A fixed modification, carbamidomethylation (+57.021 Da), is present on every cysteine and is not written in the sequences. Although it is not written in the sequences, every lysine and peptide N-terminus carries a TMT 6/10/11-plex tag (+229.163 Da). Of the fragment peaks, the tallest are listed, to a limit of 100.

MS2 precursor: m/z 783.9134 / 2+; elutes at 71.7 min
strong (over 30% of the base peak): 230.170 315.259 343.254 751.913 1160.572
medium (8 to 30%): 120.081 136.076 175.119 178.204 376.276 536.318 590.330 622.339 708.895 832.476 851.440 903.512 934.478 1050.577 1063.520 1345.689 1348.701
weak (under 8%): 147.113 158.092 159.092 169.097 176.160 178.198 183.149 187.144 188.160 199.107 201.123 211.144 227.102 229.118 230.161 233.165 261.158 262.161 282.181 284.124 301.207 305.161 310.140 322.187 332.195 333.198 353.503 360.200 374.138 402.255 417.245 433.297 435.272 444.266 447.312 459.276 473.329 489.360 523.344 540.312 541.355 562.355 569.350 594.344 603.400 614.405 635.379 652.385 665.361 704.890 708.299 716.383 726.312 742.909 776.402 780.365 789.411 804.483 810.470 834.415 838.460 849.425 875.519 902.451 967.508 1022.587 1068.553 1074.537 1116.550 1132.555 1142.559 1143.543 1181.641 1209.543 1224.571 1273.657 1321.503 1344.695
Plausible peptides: {"LPEM(ox)WETLFR": "very strong"}
Mods: oxidation on M4 | Formula: C70[13C]4H112N15[15N]O19S | Calculated monoisotopic mass: 1565.8115 Da | Precursor mass error: +0.5 ppm | Cleavages seen: 8 of 9 | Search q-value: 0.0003 | Protein match: Proteasome adapter and scaffold protein ECM29 (Ecpas, Q6PDI5) | Position in protein: 1197-1206 | Precursor neutral mass: 1565.812 Da | Order taken from the database: P2-E3
Annotated peaks: 1160.572 [y9-CH4SO], 230.170 [tag ion], 751.913 [precursor-CH4SO^2], 315.259 [a1], 343.254 [b1], 120.081 [immonium F], 934.478 [y7-CH4SO], 175.119 [y1], 536.318 [y4], 1063.520 [y8-CH4SO], 851.440 [y6], 159.092 [immonium W], 1068.553 [b7-CH4SO], 967.508 [b6-CH4SO], 569.350 [b3], 652.385 [b4-CH4SO], 834.415 [y6-NH3], 1224.571 [y9], 1181.641 [b8-CH4SO], 838.460 [b5-CH4SO], 305.161 [y2-NH3], 716.383 [b4], 541.355 [a3], 1132.555 [b7], 158.092 [y1-NH3], 665.361 [y5], 435.272 [y3], 322.187 [y2]

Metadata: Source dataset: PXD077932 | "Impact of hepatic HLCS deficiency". Source species: Mus musculus. The sample: run type: fraction series; material: liver; genotype: Hlcs floxed; time: 24 h fasted; tmt mix: eGFP-injected control and iCre-injected Hlcs liver knockout; fraction: 10. Protein digestion was performed with trypsin. The peptide ions were fragmented by HCD; the mass spectrometer was Orbitrap Fusion Lumos.